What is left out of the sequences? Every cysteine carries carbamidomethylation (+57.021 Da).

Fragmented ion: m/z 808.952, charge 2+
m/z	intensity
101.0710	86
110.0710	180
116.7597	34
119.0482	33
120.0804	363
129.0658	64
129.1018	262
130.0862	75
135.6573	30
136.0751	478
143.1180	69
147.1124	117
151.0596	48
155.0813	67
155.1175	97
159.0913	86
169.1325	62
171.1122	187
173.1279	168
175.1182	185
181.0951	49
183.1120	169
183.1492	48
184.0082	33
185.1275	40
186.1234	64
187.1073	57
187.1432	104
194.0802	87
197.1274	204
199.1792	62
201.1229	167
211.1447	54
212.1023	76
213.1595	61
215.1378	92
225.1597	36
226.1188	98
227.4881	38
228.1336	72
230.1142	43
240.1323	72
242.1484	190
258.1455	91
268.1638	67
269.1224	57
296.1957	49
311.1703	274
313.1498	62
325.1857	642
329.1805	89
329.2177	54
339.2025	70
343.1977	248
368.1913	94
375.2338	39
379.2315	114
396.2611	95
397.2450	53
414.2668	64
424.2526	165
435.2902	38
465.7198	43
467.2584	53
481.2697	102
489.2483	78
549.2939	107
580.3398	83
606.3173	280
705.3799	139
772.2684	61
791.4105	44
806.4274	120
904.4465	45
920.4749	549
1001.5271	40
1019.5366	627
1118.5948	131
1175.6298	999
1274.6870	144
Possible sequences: unidentified
Observed mass: 1615.889 Da

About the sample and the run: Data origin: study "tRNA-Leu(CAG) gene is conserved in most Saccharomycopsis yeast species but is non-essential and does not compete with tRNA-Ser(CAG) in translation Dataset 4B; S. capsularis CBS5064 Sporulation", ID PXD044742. Material from Saccharomycopsis capsularis was analysed. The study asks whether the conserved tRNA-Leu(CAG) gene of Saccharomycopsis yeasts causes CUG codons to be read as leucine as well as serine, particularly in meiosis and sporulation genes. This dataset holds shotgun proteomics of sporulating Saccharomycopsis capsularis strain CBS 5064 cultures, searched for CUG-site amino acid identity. Sample details: strain: CBS 5064; material: cells; treatment: sporulation conditions; medium: YM agar; time: 24 days at 25 °C. Enzyme: trypsin. The instrument in this experiment was Q Exactive. Fragment peaks have been charge-reduced to 1+ wherever their charge could be determined.